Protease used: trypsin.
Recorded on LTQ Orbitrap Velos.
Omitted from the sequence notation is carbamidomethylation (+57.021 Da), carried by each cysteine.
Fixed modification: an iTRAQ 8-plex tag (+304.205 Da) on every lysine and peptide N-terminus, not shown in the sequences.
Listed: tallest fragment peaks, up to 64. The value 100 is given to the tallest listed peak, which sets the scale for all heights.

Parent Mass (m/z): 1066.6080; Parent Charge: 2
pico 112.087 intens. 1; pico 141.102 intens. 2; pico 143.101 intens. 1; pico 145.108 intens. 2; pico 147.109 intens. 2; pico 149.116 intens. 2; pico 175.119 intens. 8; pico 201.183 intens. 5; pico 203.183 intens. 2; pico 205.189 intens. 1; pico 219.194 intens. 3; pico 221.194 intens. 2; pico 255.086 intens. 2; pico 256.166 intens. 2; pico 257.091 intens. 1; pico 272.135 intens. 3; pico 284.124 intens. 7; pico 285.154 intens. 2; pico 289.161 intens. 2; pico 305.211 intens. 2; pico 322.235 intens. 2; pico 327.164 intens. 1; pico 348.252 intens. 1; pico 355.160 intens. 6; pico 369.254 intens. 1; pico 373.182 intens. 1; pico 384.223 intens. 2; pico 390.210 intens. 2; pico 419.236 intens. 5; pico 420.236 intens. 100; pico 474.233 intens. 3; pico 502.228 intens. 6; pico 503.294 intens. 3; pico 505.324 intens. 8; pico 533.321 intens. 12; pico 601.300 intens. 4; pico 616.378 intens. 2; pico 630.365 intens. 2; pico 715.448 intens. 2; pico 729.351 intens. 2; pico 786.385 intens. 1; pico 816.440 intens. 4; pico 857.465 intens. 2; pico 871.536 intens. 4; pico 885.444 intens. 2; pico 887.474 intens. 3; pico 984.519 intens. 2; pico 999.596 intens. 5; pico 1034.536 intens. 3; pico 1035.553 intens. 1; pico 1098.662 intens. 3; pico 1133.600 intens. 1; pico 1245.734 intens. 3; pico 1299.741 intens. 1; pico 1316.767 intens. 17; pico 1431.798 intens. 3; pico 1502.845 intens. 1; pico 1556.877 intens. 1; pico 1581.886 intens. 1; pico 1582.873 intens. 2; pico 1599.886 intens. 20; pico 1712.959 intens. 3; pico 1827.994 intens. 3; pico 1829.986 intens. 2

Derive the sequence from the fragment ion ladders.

At charge 2+, a precursor m/z of 1066.6080 gives a neutral mass of 2131.201 Da.

The y-ion series, read from the C-terminus, with a start of 19.018 (water plus a proton):
y1 175.119: +156.101 = R
y2 289.161: +114.042 = N
y3 390.210: +101.049 = T
y4 503.294: +113.084 = L/I
y5 616.378: +113.084 = L/I
y6 715.448: +99.070 = V
y? 871.536: +156.088 = maybe R, or G + V; order not shown
y? 999.596: +128.060 = Q
y? 1098.662: +99.066 = V
y? 1245.734: +147.072 = F
y? 1316.767: +71.033 = A
y? 1431.798: +115.031 = D
y? 1502.845: +71.047 = A
y? 1599.886: +97.041 = P
y? 1712.959: +113.073 = L/I
End of the y ladder to MH+: 419.25 = D with the terminal +304.21

Starting from a proton (1.007), the b series reads from the N-terminus:
b1 420.236: +419.229 = D with the terminal +304.21
b2 533.321: +113.085 = L/I
b? 816.440: +283.119 = maybe P + W; order not shown
b? 887.474: +71.034 = A
b? 1034.536: +147.062 = F
b? 1133.600: +99.064 = V

So far the sequence reads DLPADAFVQ[156.088]VLLTNR, with masses in place of the unread parts. Leu and Ile weigh the same, so both are written L.

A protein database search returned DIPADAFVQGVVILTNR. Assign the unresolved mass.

156.088 = GV (calculated 156.090)
Whole peptide: calculated 2131.194 Da, measured 2131.201.

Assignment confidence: 0.99
Peak identities: 112.087 R-NH3 immonium, 175.119 y1, 256.166 int GVV, 272.135 y2-NH3, 284.124 int PAD, 285.154 int VQG, 289.161 y2, 305.211 whole tag, 355.160 int PADA, 373.182 y3-NH3, 384.223 int VQGV, 390.210 y3, 420.236 b1, 502.228 int PADAF, 503.294 y4, 505.324 a2, 533.321 b2, 601.300 int PADAFV, 616.378 y5, 715.448 y6, 816.440 b5, 871.536 y8, 887.474 b6, 999.596 y9, 1034.536 b7, 1098.662 y10, 1133.600 b8, 1245.734 y11, 1299.741 y12-NH3, 1316.767 y12, 1431.798 y13, 1502.845 y14, 1581.886 y15-H2O, 1582.873 y15-NH3, 1599.886 y15, 1712.959 y16